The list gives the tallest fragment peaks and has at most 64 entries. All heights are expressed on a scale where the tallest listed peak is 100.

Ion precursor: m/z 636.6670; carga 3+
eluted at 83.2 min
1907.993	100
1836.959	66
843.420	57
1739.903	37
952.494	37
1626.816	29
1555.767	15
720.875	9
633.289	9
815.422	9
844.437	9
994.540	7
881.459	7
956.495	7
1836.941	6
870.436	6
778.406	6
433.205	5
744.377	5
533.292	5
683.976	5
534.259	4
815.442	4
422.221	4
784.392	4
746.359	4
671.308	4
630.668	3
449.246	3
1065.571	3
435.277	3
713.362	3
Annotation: 422.22 is y7(2+); 433.21 is y3; 533.29 is b10(2+); 630.67 is p-H2O(3+); 633.29 is y5; 720.88 is y12(2+); 746.36 is y6; 778.41 is y13(2+); 815.42 is b8; 843.42 is y7; 870.44 is y15(2+); 952.49 is b9; 956.50 is y8; 1065.57 is b10; 1555.77 is y13; 1626.82 is y14; 1739.90 is y15; 1836.94 is y16; 1907.99 is p
Putative peptide: APLADYLAHLPLAEEER
How sure: 99%
Modified residues: none
Backbone bonds with an ion: 11 of 16
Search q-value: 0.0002
Measured neutral mass: 1906.979 Da
Order taken from the database: Y6-A8, A13-E14, E15-R17

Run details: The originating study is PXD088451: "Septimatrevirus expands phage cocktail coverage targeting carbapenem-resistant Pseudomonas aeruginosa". Proteolysis was carried out with trypsin. The experiment used timsTOF HT as its mass spectrometer.